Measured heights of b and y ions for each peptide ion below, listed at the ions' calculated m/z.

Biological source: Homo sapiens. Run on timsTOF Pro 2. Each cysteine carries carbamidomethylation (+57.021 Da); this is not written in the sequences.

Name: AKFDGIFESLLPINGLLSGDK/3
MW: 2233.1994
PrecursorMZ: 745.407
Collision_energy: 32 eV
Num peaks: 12
406.193 666 y4
507.285 749 y10++
519.256 366 b5
563.827 866 y11++
689.383 166 y7
779.409 366 b7
803.426 466 y8
908.451 833 b8
995.483 383 b9
1013.563 483 y10
1108.567 999 b10
1221.651 183 b11

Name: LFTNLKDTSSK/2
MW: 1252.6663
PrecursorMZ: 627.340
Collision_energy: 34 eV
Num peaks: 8
422.225 779 y4
537.251 999 y5
665.346 880 y6
778.430 559 y7
892.473 694 y8
933.504 525 b8
993.521 880 y9
1140.589 423 y10

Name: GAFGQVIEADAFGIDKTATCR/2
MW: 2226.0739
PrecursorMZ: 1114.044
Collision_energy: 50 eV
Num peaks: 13
276.134 766 b3
507.234 416 y4
560.283 166 b6
608.282 416 y5
673.367 999 b7
802.409 849 b8
851.404 166 y7
1021.510 166 y9
1206.579 416 b12
1239.615 882 y11
1354.642 333 y12
1425.679 166 y13
1554.722 250 y14

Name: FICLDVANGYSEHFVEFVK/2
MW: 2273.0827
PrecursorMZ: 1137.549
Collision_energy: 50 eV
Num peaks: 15
393.250 418 y3
421.190 527 b3
522.292 218 y4
534.274 999 b4
621.361 400 y5
649.301 418 b5
748.370 182 b6
768.429 254 y6
933.450 726 b8
1121.563 436 y9
1341.647 636 y11
1455.690 200 y12
1526.727 381 y13
1625.796 200 y14
1653.737 472 b14

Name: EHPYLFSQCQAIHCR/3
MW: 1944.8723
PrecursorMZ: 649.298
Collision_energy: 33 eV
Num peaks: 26
267.109 184 b2
335.150 113 y2
364.162 122 b3
472.209 999 y3
472.713 193 y7++
501.738 316 b8++
527.225 231 b4
536.742 245 y8++
580.258 165 y9++
581.753 174 b9++
585.293 311 y4
640.309 61 b5
653.793 137 y10++
656.330 349 y5
784.388 47 y6
787.377 288 b6
791.866 221 y12++
840.393 438 y13++
874.409 104 b7
944.419 94 y7
1002.468 108 b8
1072.478 52 y8
1159.510 160 y9
1162.499 47 b9
1306.578 245 y10
1419.662 141 y11

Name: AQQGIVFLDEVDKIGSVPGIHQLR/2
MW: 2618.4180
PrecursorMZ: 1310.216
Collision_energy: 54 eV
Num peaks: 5
385.183 383 b4
416.262 999 y3
820.479 602 y7
972.515 684 b9
1304.780 137 y12